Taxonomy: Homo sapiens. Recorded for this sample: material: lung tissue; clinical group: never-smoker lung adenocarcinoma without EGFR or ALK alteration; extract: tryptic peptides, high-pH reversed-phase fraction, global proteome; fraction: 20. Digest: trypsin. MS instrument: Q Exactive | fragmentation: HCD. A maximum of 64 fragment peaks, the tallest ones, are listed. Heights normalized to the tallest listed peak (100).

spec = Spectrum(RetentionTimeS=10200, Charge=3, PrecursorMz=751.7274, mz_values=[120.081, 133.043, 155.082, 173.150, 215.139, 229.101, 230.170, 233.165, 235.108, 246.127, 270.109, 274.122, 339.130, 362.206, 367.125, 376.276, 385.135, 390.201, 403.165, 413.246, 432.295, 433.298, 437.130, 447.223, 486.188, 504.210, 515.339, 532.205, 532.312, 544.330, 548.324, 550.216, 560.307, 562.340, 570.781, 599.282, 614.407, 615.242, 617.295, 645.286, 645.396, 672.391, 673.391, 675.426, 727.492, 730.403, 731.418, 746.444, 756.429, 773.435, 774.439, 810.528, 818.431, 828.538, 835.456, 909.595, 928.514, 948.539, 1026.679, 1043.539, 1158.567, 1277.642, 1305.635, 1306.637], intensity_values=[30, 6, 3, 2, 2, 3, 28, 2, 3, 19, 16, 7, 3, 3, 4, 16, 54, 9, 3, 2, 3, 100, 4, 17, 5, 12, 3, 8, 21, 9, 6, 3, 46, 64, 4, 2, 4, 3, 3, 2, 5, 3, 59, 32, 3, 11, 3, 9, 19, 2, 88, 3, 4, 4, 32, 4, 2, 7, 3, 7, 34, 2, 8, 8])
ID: [TMT6plex]-C[Carbamidomethyl]GILTPGDDFLC[Carbamidomethyl]LEGK[TMT6plex]
Confidence in the match: near certain
Monoisotopic mass: 2252.1587 Da; Mass error: +0.8 ppm; Share of listed intensity explained: 88%; Protein: Plasma membrane calcium-transporting ATPase 4 (ATP2B4, P23634); Taxon: Homo sapiens
Marked peaks:
mz,ion
120.081,immonium F
133.043,immonium C(cam)
155.082,int. PG
215.139,int. LT
230.170,tag ion
246.127,int. LC[Carbamidomethyl]-CO
270.109,int. PGD
274.122,int. LC[Carbamidomethyl]
362.206,a1+
376.276,y1+
385.135,int. PGDD
390.201,b1+
403.165,int. C[Carbamidomethyl]LE
433.298,y2+
447.223,b2+
532.205,int. PGDDF
532.312,a3+
544.330,y3-H2O+
560.307,b3+
562.340,y3+
645.286,int. PGDDFL
645.396,a4+
673.391,b4+
675.426,y4+
746.444,a5+
756.429,b5-H2O+
774.439,b5+
818.431,y5-NH3+
835.456,y5+
928.514,b7+
948.539,y6+
1043.539,b8+
1158.567,b9+
1277.642,a10+
1305.635,b10+
1306.637,b10+ M+1